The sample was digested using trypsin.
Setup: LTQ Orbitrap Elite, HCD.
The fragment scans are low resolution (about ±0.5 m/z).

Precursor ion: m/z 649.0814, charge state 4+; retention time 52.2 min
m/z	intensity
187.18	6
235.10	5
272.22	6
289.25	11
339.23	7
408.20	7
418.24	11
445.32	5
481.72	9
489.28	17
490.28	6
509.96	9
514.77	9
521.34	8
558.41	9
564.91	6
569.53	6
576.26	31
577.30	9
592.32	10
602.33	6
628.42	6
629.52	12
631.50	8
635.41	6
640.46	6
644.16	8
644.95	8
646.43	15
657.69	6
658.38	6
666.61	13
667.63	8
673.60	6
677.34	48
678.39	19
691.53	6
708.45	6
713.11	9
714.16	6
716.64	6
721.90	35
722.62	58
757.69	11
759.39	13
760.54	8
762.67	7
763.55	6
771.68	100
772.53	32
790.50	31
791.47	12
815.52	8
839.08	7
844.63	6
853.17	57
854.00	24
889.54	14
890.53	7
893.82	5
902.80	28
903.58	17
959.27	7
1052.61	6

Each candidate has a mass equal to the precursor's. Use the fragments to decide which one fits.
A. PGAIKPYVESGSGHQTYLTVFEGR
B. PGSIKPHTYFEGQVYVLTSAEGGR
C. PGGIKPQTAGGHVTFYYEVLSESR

Which one? B, PGSIKPHTYFEGQVYVLTSAEGGR. Count the b and y ions that match: 6 for A, 23 for B and 7 for C.

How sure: 0.99
Fragment matches:
mz,ion
272.22,y3-NH3
289.25,y3
339.23,y7++
418.24,y4
445.32,y9++
481.72,b13+++
489.28,y5
490.28,y5 13C
514.77,b14+++
564.91,b10++
576.26,y6
577.30,y6 13C
629.52,b11++
640.46,y12++
644.95,precursor-H2O++++
677.34,y7
678.39,y7 13C
713.11,b13-H2O++
721.90,b13++
771.68,b14++
790.50,y8
791.47,y8 13C
853.17,b15++
889.54,y9
890.53,y9 13C
902.80,b16++
959.27,b17++
1052.61,y10